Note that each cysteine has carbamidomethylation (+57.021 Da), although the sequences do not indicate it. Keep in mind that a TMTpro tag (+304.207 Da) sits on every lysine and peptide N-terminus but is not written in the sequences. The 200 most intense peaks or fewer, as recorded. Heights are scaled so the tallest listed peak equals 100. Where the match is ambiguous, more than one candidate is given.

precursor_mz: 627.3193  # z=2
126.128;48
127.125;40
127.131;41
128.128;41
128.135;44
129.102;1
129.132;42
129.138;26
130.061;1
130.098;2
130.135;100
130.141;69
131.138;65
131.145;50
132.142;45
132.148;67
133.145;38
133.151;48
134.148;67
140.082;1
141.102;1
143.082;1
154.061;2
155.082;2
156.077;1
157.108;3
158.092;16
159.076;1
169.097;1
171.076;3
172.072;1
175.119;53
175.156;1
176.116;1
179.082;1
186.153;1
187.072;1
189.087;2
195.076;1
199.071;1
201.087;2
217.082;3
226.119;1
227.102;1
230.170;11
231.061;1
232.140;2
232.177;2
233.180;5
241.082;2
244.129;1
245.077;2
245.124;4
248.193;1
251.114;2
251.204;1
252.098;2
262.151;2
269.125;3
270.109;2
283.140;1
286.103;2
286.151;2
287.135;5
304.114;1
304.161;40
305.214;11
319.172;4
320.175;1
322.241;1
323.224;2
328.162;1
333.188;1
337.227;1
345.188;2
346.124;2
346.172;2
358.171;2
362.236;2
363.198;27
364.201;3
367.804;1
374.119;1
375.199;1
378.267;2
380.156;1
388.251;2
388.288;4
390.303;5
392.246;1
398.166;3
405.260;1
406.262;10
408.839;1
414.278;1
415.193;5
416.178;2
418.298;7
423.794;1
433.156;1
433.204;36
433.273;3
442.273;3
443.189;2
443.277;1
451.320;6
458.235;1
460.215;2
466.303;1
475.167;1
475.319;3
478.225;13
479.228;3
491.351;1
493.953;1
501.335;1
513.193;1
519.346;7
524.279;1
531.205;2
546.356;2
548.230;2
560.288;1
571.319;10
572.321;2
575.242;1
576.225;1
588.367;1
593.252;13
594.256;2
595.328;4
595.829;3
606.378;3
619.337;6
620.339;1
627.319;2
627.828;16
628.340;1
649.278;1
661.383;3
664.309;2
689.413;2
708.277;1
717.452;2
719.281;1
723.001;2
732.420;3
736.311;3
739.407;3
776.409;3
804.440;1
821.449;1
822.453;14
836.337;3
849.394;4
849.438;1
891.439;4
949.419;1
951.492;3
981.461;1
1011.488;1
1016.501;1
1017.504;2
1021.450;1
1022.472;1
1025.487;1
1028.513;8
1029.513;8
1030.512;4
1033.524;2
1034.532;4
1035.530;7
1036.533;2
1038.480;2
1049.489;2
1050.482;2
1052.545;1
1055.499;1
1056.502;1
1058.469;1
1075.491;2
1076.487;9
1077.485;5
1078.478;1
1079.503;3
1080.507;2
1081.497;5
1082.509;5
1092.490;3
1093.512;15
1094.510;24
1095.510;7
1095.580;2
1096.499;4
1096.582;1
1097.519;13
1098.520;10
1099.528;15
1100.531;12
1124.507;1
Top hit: IGADDDTSR
Confidence: confident, 99%
Not ruled out: none in contention
Mods: only the fixed ones | Formula: C44[13C]7H85N13[15N]2O21 | Calculated monoisotopic mass: 1252.6220 Da | Mass error: +1.6 ppm | From protein: Multimerin 2 (Mmrn2, A0A8I6GHU7) | Position in protein: 97-105 | Residues the ladder does not order: none
Peak labels:
tag reporter 126.128
tag reporter 127.125
tag reporter 127.131
tag reporter 128.128
tag reporter 128.135
tag reporter 129.132
tag reporter 129.138
tag reporter 130.135
tag reporter 130.141
tag reporter 131.138
tag reporter 131.145
tag reporter 132.142
tag reporter 132.148
tag reporter 133.145
tag reporter 133.151
tag reporter 134.148
y1-H2O 157.108
y1-NH3 158.092
y1 175.119
y2-NH3 245.124
y2 262.151
internal DTS-H2O 286.103
internal DTS 304.114
cleaved tag 305.214
y3-H2O 345.188
y3-NH3 346.172
y3 363.198
y3 isotope 364.201
a1 390.303
b1 418.298
y4-H2O 460.215
b2 475.319
y4 478.225
y4 isotope 479.228
b3 546.356
y5-H2O 575.242
y5-NH3 576.225
y5 593.252
y5 isotope 594.256
p++ 627.319
b4 661.383
y6 708.277
b5 776.409
y8 836.337
b6 891.439

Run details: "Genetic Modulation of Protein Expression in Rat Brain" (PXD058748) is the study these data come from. Species: Rattus norvegicus. Recorded for this sample: material: whole brain. Digestion enzyme: trypsin. Acquisition: HCD on Orbitrap Fusion.